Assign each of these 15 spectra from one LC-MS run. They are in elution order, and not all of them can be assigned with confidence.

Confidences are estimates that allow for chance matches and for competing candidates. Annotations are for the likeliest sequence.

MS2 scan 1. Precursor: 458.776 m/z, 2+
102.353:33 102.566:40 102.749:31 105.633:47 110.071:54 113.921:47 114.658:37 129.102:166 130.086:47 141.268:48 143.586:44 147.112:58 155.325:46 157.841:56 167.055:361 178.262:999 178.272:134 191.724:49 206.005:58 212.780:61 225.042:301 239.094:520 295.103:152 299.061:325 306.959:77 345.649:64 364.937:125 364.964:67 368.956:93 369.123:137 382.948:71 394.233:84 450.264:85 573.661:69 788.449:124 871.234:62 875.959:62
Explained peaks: no assignments
Possible sequences: no confident match

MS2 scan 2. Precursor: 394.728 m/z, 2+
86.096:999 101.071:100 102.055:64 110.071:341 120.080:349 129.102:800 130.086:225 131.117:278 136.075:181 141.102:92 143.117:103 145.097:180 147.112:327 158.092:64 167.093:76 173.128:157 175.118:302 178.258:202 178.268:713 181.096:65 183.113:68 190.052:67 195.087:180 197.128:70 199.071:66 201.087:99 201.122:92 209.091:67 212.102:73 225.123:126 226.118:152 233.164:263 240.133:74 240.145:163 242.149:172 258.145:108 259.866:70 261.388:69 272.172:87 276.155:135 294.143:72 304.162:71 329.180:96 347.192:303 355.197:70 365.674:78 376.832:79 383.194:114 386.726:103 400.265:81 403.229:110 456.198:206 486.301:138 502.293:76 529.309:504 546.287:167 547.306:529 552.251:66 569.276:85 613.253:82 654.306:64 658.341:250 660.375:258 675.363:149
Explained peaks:
y1	147.112
y2	276.155
y3	347.192
y5	547.306
y6	675.363
b2	242.149
y1-H2O	129.102
y1-NH3	130.086
y2-H2O	258.145
y3-H2O	329.180
y6-NH3	658.341
b2-NH3	225.123
imm. L/I	86.096
imm. Q	101.071
imm. E	102.055
Possible sequences:
1. LQTVAEK - 85%
Share of listed intensity explained: 38%
Cleavages seen: 5 of 6
Stretches of unproven order: T3-V4

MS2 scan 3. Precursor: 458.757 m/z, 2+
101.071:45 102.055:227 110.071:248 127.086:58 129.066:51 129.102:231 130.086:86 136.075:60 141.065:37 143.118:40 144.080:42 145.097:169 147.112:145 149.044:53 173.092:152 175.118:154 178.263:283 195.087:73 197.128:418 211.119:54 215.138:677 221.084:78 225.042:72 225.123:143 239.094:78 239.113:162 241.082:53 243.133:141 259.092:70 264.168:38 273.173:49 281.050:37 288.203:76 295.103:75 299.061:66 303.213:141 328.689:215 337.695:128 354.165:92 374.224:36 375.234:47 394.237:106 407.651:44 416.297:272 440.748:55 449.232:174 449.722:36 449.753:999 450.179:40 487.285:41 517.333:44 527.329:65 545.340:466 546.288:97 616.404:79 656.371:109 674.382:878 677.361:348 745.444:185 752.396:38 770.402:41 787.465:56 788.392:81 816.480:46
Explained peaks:
y1	147.112
y2	303.213
y3	416.297
y4	545.340
y4(2+)	273.173
y5	674.382
y5(2+)	337.695
y6	787.465
y6(2+)	394.237
b2	243.133
b6	770.402
y1-H2O	129.102
y1-NH3	130.086
y4-H2O	527.329
y4-H2O(2+)	264.168
y5-H2O	656.371
y5-H2O(2+)	328.689
b2-H2O	225.123
b3-H2O	354.165
b6-H2O	752.396
a1	102.055
a2	215.138
precursor-H2O(2+)	449.753
int EE-H2O	241.082
int EE	259.092
Possible sequences:
1. ELEELRK - 45%
2. ELEEIRK - 45%

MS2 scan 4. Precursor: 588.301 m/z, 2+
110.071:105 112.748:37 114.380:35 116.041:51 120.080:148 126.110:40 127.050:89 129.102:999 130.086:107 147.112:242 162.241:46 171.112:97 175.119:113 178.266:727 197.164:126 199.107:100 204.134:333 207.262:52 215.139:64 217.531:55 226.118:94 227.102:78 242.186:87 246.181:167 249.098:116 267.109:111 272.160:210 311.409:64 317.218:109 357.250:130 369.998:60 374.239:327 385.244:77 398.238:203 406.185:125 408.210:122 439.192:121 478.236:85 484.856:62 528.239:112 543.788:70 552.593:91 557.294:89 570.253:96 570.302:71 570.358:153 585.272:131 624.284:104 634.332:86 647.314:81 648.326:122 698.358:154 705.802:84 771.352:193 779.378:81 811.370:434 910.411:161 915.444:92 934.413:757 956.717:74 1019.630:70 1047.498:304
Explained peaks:
y1	147.112
y4	408.210
y6	624.284
y7	771.352
y8	934.413
y9	1047.498
b2	242.186
y1-H2O	129.102
y1-NH3	130.086
imm. F	120.080
Possible sequences:
1. KIYFTDSSSK - 95%
Share of listed intensity explained: 32%
Cleavages seen: 6 of 9
Stretches of unproven order: T5-D6

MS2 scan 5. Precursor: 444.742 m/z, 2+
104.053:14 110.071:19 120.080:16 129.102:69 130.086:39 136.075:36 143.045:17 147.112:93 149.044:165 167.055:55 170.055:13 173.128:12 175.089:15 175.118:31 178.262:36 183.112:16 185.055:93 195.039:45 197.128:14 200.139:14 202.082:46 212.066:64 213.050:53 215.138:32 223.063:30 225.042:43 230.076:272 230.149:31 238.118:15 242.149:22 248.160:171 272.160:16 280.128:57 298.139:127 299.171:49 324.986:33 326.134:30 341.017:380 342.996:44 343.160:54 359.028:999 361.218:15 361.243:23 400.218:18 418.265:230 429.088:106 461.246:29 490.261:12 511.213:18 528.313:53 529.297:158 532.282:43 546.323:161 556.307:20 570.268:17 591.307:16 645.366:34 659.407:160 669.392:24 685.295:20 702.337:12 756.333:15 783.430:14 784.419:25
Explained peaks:
y1	147.112
y2	248.160
y3	361.243
y4	418.265
y5	546.323
y6	659.407
b2	230.076
b3	343.160
y1-H2O	129.102
y1-NH3	130.086
y2-H2O	230.149
y5-H2O	528.313
y5-NH3	529.297
b2-H2O	212.066
b2-NH3	213.050
b3-NH3	326.134
b5-NH3	511.213
a2	202.082
int GIT	272.160
int IQG	299.171
int QGIT	400.218
Possible sequences:
1. DNIQGITK - 90%
Share of listed intensity explained: 39%
Cleavages seen: 6 of 7
Stretches of unproven order: D1-N2

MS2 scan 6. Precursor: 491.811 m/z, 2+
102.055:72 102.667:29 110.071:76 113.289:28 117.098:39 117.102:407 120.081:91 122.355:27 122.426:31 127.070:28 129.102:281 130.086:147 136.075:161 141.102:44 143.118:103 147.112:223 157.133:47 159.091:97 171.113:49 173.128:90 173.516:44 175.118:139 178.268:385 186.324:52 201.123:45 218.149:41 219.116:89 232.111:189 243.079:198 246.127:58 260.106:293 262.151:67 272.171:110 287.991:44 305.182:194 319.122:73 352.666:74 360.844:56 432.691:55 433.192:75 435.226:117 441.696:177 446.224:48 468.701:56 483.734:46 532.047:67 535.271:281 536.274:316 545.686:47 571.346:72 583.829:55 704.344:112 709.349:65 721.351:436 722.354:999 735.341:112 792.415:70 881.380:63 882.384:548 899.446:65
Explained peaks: no assignments
Possible sequences: unknown

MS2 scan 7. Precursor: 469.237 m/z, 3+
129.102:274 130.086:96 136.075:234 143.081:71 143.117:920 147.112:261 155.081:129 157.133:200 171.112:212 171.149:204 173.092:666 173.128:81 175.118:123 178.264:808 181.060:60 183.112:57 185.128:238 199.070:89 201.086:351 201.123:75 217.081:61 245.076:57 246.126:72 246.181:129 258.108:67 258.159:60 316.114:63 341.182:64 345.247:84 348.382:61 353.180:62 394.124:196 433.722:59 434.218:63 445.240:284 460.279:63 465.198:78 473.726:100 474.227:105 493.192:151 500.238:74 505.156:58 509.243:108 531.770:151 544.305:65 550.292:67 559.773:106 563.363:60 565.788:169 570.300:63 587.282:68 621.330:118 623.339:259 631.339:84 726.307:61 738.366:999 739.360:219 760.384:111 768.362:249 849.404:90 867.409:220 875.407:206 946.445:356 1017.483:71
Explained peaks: no assignments
Possible sequences: unidentified

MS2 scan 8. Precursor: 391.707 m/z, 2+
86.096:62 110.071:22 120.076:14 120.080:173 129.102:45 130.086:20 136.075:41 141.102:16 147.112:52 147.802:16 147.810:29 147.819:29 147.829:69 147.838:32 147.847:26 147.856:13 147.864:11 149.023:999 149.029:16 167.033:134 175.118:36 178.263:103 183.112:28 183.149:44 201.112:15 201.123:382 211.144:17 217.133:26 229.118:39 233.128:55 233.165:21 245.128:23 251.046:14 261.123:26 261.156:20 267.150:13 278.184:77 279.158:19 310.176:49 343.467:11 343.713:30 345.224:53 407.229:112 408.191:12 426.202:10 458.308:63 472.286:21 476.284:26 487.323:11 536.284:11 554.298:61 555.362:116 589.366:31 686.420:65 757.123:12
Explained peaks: no assignments
Possible sequences: none found

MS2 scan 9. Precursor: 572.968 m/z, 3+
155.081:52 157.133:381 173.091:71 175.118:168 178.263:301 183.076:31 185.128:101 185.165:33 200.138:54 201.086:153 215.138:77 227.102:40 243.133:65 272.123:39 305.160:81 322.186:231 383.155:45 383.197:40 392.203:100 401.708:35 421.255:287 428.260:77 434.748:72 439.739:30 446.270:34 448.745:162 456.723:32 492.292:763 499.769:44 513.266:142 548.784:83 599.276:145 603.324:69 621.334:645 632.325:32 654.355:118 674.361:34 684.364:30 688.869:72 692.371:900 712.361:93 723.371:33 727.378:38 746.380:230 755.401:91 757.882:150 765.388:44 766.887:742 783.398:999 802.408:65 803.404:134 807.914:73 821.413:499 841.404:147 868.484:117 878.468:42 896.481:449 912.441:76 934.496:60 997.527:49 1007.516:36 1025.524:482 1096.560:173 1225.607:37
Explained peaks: no assignments
Possible sequences: no reliable match

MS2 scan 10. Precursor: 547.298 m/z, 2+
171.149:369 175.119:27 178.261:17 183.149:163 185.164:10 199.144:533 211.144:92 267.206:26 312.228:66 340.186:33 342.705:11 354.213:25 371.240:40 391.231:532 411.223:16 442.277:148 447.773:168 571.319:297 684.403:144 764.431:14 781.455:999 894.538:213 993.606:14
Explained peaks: no assignments
Possible sequences: no reliable match
A peptide near this m/z would explain some peaks: VVLPIEAPVR, charge 2, m/z 546.84; its peaks: y1 175.119, b2 199.144, b3 312.228, y3 371.240, y4 442.277, y5 571.319, y6 684.403, y7 781.455, y8 894.538, y9 993.606

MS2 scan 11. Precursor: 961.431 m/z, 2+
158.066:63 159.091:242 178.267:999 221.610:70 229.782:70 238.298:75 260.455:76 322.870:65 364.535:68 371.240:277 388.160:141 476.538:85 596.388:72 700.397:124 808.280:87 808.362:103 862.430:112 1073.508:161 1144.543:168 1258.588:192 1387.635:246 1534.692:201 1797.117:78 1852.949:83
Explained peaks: no assignments
Possible sequences: no peptide assigned

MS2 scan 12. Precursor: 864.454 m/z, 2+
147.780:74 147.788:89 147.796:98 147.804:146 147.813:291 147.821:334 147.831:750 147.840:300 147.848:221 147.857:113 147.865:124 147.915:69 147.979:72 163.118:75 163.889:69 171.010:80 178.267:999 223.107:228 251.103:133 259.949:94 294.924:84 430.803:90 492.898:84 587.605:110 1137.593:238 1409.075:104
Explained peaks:
y9	1137.593
b2	251.103
a2	223.107
Possible sequences:
1. SYLNIWSELQAYIK - 60%

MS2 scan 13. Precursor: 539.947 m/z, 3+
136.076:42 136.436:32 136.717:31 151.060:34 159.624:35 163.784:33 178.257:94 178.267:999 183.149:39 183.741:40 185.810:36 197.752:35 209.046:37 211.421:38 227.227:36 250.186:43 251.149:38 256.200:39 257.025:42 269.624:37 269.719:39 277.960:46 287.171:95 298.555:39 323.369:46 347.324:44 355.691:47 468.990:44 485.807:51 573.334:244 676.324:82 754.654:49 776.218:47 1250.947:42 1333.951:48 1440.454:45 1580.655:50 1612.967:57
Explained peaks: no assignments
Possible sequences: none found

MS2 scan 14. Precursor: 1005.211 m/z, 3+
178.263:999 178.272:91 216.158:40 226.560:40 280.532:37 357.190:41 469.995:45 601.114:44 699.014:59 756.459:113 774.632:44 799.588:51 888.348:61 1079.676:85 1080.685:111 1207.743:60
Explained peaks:
y7	756.459
y10	1079.676
y12	1207.743
y10 iso1	1080.685
Possible sequences:
1. EQYEQILAFVQGTVAEGAPIIPISAQLK - 60%

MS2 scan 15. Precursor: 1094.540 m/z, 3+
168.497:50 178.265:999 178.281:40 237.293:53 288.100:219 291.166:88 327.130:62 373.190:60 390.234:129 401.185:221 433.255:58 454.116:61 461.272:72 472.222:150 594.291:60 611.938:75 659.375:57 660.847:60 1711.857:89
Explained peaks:
y3	291.166
y4	390.234
y5	461.272
y16	1711.857
b2	288.100
b3	401.185
b4	472.222
a3	373.190
Possible sequences:
1. [Acetyl]-MNLASQSGEAGAGQLLFANFNQDITSLAVGSK - 60%

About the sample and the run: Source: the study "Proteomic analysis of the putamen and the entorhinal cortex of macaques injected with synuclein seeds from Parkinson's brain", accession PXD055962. Sample conditions: organism: Papio (baboon). The peptides come from proteins digested with trypsin. Mass spectrometer: Orbitrap Fusion Lumos. Fragmentation method: HCD.